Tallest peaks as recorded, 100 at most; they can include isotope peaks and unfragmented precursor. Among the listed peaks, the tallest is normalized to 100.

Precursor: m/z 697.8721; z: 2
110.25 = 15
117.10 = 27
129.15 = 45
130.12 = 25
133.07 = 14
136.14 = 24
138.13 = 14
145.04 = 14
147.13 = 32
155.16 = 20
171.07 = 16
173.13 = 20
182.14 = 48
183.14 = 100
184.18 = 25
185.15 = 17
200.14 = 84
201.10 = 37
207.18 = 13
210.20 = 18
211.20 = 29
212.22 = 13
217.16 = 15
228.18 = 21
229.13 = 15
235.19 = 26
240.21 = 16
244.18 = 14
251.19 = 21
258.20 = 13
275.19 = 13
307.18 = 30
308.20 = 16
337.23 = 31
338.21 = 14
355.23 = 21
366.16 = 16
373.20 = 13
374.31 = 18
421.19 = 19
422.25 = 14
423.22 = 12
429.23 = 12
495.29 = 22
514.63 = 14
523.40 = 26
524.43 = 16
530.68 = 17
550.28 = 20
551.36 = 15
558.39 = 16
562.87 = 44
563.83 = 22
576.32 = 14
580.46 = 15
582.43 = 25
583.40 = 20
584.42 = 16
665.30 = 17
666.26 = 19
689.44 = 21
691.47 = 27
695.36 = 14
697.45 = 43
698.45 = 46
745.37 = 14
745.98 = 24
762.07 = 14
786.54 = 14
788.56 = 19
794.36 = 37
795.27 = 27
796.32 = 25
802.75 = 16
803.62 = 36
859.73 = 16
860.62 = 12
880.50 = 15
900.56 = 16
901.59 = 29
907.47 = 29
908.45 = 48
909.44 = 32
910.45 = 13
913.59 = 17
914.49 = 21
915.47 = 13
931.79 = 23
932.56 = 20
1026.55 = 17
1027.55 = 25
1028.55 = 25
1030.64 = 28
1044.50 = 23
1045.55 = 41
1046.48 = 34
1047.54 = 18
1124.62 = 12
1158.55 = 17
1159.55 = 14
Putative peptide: YALM[Oxidation]NEVAIVQK 90%
Formula: C62H103N15O19S; Precursor mass error: +1.5 ppm; Share of listed intensity explained: 14%; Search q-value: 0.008; Source protein: Rootletin-like coiled-coil domain-containing protein (A0A913X998); Taxon: Exaiptasia diaphana; Measured neutral mass: 1393.730 Da; Order taken from the database: Y1-A2, L3-M4, E6-V7
What each peak is:
- y1-H2O, 129.15
- y1, 147.13
- a2, 207.18
- b2-H2O, 217.16
- b2, 235.19
- y2, 275.19
- y3, 374.31
- b4, 495.29
- y5, 558.39
- y7, 786.54
- y8, 900.56
- b8, 908.45
- b8 13C, 909.44

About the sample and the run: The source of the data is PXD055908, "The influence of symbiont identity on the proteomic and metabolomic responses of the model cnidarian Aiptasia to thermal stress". Derived from Exaiptasia diaphana. The study asks how the identity of the dinoflagellate symbiont (native Breviolum minutum versus non-native Symbiodinium microadriaticum or Durusdinium trenchii) shapes the host proteome and metabolome response of the anemone Aiptasia to heat stress. Inoculated anemones were kept at control temperature or ramped to 32 °C, with 5 replicate jars per symbiont and temperature, and the host fraction was analysed. Sample details: material: host tissue fraction (symbionts removed). Digest: trypsin. Setup: Orbitrap Fusion Lumos, HCD. Fragments were measured at unit resolution, so match them within 0.5 m/z.